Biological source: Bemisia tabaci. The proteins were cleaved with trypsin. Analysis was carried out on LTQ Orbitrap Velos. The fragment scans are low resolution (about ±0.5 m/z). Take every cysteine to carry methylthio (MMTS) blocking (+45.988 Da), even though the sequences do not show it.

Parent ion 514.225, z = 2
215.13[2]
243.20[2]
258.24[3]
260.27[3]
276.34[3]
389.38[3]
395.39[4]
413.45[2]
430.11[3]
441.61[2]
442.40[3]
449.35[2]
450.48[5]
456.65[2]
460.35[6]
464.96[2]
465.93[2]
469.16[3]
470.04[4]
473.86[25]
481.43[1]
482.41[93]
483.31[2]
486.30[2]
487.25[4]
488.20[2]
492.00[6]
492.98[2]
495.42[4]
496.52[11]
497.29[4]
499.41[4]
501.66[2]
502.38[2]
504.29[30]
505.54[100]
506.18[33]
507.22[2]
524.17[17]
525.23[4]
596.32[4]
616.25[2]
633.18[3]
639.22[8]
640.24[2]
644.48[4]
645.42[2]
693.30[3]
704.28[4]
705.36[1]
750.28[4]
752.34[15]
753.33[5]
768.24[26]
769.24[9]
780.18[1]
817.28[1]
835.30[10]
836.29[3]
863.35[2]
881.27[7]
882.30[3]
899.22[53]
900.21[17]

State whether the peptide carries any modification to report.
Yes, it carries oxidation on M6.

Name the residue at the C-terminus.
The residue is lysine (K).

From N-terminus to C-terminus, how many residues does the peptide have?
Length: 8 residues.

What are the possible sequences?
{"KMEDEM(ox)TK": "almost certain, 99%"}

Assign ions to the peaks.
parent-H2O++ = 505.54, y7 = 899.22, b4 = 504.29, y6 = 768.24, y7 M+1 = 900.21, y4 = 524.17, a6 = 752.34, y6 M+1 = 769.24, y5 = 639.22, y6-H2O = 750.28, y4 M+1 = 525.23, b5 = 633.18, b2-NH3 = 243.20, y5 M+1 = 640.24

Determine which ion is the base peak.
What appears at m/z 505.54 is parent-H2O++, namely the whole peptide after loss of water.

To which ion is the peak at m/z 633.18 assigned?
The ion b5 accounts for m/z 633.18: the first 5 residues (KMEDE), charge 1+.

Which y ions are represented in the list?
y4, y5, y6 and y7.